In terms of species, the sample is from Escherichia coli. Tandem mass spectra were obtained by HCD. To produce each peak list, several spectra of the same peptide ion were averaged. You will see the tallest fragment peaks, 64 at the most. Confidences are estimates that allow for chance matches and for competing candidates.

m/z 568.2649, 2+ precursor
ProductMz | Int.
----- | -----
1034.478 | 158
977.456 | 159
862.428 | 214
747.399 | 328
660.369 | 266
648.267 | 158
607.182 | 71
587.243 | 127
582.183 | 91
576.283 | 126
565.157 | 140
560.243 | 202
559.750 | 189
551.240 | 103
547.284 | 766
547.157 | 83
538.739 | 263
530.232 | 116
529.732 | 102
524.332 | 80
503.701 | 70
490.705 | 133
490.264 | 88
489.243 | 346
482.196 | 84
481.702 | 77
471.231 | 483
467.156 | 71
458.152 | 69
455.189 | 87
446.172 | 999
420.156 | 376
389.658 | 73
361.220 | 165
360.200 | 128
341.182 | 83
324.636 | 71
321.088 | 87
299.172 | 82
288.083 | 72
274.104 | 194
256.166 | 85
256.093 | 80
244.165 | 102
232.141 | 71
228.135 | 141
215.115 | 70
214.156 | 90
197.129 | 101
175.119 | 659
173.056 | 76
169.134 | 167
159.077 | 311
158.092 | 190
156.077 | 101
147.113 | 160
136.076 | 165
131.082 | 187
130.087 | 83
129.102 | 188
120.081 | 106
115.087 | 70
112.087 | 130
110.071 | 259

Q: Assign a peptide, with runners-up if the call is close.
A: TGDDSIGESVR - confident, 99%

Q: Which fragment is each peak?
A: 175.119: y1 | 361.220: y3 | 490.264: y4 | 547.284: y5 | 660.369: y6 | 747.399: y7 | 862.428: y8 | 977.456: y9 | 1034.478: y10 | 159.077: b2 | 274.104: b3 | 158.092: y1-NH3 | 256.093: b3-H2O | 458.152: b5-H2O | 131.082: a2 | 559.750: precursor-NH3^2+ | 288.083: int. GDD | 112.087: imm R-NH3 | 560.243: precursor-NH3^2+ M+1

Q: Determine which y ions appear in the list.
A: y1, y3, y4, y5, y6, y7, y8, y9 and y10.

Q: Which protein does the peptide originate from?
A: Ribokinase (rbsK, P0A9J6), residues 64 to 74.

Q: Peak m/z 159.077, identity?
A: The ion at m/z 159.077 is b2, corresponding to the first 2 residues (TG), charge 1+.

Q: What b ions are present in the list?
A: b2 and b3.